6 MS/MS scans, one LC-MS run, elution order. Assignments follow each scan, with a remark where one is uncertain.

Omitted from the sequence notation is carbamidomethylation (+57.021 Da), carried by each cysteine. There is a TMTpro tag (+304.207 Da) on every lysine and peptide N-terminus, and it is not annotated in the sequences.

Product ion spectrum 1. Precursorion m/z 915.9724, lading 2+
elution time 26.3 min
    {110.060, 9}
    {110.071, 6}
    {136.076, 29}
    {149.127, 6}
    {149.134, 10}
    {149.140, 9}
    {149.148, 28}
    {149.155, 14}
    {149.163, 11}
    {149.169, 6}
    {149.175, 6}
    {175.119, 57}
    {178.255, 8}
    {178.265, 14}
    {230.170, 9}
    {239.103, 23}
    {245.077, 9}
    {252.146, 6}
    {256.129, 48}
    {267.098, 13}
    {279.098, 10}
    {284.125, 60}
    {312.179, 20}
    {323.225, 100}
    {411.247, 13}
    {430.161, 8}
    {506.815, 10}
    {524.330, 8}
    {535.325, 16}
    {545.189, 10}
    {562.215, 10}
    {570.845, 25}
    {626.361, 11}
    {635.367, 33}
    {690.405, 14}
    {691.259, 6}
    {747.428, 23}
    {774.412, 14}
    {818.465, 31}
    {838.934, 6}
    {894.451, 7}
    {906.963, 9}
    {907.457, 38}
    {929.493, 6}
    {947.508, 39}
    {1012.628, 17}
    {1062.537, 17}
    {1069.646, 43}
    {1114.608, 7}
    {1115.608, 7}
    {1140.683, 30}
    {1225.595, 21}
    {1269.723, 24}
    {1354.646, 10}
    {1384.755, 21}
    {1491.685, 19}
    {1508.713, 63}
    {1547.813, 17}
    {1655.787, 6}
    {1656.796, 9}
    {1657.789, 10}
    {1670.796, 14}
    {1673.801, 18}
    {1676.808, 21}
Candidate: GGLGTGAGM(+15.99)PGAGSQHR
Confidence in the match: 40%
Ions assigned: y1 at 175.119 | y2 at 312.179 | b5 at 690.405 | b6 at 747.428 | b7 at 818.465 | b16 at 1656.796 | prec-H2O^2+ at 906.963 | prec-NH3^2+ at 907.457 | imm H at 110.071 | b16 isotope at 1657.789

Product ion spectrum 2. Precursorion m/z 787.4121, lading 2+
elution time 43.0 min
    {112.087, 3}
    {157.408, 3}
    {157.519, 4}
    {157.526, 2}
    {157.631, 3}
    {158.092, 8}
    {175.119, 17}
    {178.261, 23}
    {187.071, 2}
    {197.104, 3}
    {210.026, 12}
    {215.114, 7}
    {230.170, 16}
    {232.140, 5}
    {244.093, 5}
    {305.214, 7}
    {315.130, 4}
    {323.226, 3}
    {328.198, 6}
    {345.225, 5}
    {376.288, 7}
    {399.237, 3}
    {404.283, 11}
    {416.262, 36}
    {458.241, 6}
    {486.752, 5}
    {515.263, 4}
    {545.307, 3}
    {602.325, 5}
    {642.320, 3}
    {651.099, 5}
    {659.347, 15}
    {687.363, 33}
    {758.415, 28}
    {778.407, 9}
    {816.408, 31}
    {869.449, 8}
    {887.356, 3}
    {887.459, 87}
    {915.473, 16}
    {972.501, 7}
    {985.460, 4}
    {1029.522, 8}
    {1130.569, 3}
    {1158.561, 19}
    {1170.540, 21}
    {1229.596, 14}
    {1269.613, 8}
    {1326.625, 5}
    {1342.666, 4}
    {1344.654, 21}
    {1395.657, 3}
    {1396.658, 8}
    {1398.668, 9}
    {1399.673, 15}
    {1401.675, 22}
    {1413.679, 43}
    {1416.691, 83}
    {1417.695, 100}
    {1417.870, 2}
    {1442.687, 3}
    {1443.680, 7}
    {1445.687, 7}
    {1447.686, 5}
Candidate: QGSGSGHSPSRGR
Confidence in the match: 40%
Ions assigned: y1 at 175.119 | y2 at 232.140 | y6 at 659.347 | b6 at 778.407 | b7 at 915.473 | b7^2+ at 458.241 | b11 at 1342.666 | b12 at 1399.673 | y1-NH3 at 158.092 | y2-NH3 at 215.114 | y6-NH3 at 642.320 | b8-NH3 at 985.460 | imm R-NH3 at 112.087 | tag ion at 305.214

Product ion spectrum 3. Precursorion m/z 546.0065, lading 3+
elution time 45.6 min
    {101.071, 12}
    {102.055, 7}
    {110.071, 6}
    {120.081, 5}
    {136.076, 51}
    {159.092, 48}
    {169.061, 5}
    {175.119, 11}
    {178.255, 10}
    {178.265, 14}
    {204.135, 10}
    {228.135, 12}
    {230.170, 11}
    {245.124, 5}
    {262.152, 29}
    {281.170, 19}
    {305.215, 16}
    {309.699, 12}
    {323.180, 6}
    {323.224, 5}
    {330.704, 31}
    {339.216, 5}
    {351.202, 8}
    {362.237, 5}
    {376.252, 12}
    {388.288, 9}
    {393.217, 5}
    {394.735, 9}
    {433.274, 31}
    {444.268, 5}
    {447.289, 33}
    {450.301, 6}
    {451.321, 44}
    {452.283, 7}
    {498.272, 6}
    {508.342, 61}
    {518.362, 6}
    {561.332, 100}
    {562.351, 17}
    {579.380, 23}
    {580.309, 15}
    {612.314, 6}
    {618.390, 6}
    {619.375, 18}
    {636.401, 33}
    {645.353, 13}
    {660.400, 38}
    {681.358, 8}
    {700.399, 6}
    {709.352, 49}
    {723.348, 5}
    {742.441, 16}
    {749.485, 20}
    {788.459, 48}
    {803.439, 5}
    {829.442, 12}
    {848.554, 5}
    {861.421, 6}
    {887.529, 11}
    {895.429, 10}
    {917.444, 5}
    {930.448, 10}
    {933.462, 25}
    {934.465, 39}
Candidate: GAQVQVLQGK
Confidence in the match: 99%
Monoisotopic mass: 1634.9965 Da
Bonds covered: 9 of 9
Order not fixed by the main ion series: none
Ions assigned: y1 at 451.321 | y2 at 508.342 | y3 at 636.401 | y4 at 749.485 | y5 at 848.554 | b1 at 362.237 | b2 at 433.274 | b3 at 561.332 | b4 at 660.400 | b5 at 788.459 | b6 at 887.529 | y3-H2O at 618.390 | y3-NH3 at 619.375 | imm Q at 101.071 | tag ion at 305.215

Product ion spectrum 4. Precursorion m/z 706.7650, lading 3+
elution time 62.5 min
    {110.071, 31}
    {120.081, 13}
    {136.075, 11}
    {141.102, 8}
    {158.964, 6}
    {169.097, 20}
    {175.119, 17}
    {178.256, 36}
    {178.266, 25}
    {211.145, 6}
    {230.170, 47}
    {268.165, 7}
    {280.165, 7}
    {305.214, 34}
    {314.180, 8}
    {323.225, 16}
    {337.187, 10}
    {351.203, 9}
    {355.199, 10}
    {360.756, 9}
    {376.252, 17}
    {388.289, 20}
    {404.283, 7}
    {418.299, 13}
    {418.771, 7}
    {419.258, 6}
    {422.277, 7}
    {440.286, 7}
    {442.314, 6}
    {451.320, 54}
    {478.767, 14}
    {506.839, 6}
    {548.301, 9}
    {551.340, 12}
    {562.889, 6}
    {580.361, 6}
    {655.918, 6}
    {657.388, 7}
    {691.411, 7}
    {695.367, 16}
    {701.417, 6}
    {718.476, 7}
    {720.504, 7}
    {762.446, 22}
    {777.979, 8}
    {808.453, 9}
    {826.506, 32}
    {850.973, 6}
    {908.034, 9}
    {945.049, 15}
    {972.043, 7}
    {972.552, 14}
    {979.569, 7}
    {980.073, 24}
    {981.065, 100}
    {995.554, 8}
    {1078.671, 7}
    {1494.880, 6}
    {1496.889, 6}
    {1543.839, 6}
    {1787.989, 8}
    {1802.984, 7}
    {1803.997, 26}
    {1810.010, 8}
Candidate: NEFLGELQKK
Confidence in the match: 90%
Monoisotopic mass: 2117.2666 Da
Bonds covered: 7 of 9
Order not fixed by the main ion series: G5-E6, L7-Q8
Ions assigned: y1 at 451.320 | y2^2+ at 442.314 | y4^2+ at 562.889 | y6^2+ at 655.918 | b1 at 419.258 | b2 at 548.301 | b3 at 695.367 | b4 at 808.453 | imm F at 120.081 | tag ion at 305.214

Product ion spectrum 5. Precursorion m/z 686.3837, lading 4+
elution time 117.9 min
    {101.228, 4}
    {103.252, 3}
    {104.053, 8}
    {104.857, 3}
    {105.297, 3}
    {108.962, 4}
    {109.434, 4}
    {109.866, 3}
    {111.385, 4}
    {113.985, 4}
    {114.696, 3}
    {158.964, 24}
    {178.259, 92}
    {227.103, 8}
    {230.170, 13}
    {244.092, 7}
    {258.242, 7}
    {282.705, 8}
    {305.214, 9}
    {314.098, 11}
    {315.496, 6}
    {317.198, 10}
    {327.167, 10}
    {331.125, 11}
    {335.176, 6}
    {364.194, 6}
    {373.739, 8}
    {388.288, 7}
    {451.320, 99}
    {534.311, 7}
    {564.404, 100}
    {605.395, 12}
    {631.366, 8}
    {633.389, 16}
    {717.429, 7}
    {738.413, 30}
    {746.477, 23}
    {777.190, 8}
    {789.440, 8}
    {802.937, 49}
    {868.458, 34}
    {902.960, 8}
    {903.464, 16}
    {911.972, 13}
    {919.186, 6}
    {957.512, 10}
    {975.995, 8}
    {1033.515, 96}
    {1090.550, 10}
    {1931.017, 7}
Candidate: SLQLLMDRVDEMSQDIIK
Confidence in the match: 99%
Monoisotopic mass: 2741.4953 Da
Bonds covered: 11 of 17
Order not fixed by the main ion series: S1-Q3, L5-R8, V9-D10
Ions assigned: y1 at 451.320 | y2 at 564.404 | y2^2+ at 282.705 | b3 at 633.389 | b4 at 746.477 | b8^2+ at 631.366 | b10^2+ at 738.413 | b11^2+ at 802.937 | b12^2+ at 868.458 | b13^2+ at 911.972 | b14^2+ at 975.995 | b15^2+ at 1033.515 | b13-H2O^2+ at 902.960 | b13-NH3^2+ at 903.464 | a3 at 605.395 | int QD at 244.092 | int SQD at 331.125 | imm M at 104.053 | tag ion at 305.214

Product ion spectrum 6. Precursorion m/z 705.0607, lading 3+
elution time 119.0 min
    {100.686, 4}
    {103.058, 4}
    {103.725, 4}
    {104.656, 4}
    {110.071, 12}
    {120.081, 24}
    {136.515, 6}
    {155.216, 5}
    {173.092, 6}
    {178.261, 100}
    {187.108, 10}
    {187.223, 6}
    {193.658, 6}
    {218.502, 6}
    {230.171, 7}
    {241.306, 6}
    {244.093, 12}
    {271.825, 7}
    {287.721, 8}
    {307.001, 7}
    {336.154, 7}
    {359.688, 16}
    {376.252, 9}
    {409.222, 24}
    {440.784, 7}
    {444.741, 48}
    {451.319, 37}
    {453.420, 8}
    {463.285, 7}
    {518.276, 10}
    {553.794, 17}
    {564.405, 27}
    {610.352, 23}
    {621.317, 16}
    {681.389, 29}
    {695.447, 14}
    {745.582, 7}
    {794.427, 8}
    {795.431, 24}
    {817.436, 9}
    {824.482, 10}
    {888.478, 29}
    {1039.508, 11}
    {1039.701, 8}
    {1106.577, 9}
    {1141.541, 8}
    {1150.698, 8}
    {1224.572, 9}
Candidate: no reliable match
Several fragments fit a peptide of similar m/z: SNDPVAFALAEMLK (3+, m/z 705.40): y1 at 451.319 | y2 at 564.405 | b3 at 621.317 | y3 at 695.447 | b5 at 817.436 | y4 at 824.482 | b6 at 888.478 | b8 at 1106.577

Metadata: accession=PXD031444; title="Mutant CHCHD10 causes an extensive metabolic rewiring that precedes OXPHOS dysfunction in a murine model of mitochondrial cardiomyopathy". The sample analysed here came from Mus musculus. The sample: material: heart. Protein cleavage by trypsin. Spectra were acquired by HCD fragmentation; the instrument was Orbitrap Fusion Lumos.